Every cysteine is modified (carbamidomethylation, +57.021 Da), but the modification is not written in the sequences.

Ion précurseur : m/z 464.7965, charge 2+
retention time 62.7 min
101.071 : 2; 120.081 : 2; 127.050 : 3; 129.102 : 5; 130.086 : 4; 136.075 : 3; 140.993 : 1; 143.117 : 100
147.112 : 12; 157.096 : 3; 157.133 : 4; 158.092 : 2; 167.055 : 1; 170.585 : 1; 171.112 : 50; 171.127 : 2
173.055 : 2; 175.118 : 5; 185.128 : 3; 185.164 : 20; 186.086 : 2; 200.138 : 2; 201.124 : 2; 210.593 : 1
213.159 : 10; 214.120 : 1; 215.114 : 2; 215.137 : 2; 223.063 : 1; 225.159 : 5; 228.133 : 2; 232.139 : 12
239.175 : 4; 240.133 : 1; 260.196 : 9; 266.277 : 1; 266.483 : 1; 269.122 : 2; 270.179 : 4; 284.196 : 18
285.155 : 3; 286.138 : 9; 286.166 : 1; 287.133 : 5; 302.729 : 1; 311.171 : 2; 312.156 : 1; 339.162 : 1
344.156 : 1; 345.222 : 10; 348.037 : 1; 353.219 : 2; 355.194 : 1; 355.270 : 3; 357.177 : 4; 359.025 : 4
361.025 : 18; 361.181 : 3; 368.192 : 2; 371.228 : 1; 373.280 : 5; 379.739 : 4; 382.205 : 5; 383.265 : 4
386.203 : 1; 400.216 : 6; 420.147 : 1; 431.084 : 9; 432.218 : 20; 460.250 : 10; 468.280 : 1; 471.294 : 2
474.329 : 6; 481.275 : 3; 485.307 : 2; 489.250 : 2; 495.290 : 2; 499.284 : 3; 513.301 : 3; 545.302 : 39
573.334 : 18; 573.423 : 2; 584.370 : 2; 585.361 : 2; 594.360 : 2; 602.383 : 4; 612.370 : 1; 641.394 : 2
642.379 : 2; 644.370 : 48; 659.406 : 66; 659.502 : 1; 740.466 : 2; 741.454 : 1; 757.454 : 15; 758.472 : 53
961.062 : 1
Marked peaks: 147.112 y1 +K, 260.196 y2 +L, 373.280 y3 +L, 474.329 y4 +T, 602.383 y5 +Q, 659.406 y6 +G, 758.472 y7 +V, 379.739 y7^2, 171.112 b2 +GL, 270.179 b3 +V, 129.102 y1-18, 130.086 y1-17, 355.270 y3-18, 584.370 y5-18, 585.361 y5-17, 641.394 y6-18, 642.379 y6-17, 740.466 y7-18, 741.454 y7-17, 371.228 y7-17^2, 143.117 a2, 157.096 internal-VG, 158.092 internal-GQ-28, 185.164 internal-LV-28, 186.086 internal-GQ, 213.159 internal-LV, 215.137 internal-TL, 269.122 internal-GQT-18, 285.155 internal-VGQ, 287.133 internal-GQT, 386.203 internal-VGQT, 400.216 internal-GQTL, 101.071 imm Q
Rank 1: GLVGQTLLK [0.99]
Chemical formula: C42H77N11O12; Calculated monoisotopic mass: 927.5753 Da; Explained intensity: 54%; Backbone bonds with an ion: 7 of 8; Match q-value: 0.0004; Neutral mass: 927.578 Da
Further peaks fit a co-eluting peptide: GDLAIDIGR (2+), giving 173.055 b2, 175.118 y1, 232.139 y2, 286.138 b3, 345.222 y3, 357.177 b4, 460.250 y4, 573.334 y5, 644.370 y6, 757.454 y7

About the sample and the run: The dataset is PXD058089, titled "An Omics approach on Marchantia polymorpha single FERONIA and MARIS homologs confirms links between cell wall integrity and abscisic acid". The sample material stems from Marchantia polymorpha. Sample conditions: run type: fraction series; material: thallus with rhizoids; pooled conditions: Tak-1, Tak-2, Mpfer-1, Mpmri-1; extract: strong cation exchange fractionation; fraction: SCX fraction 6. The proteins had been digested by trypsin. Measured on Q Exactive Plus (HCD).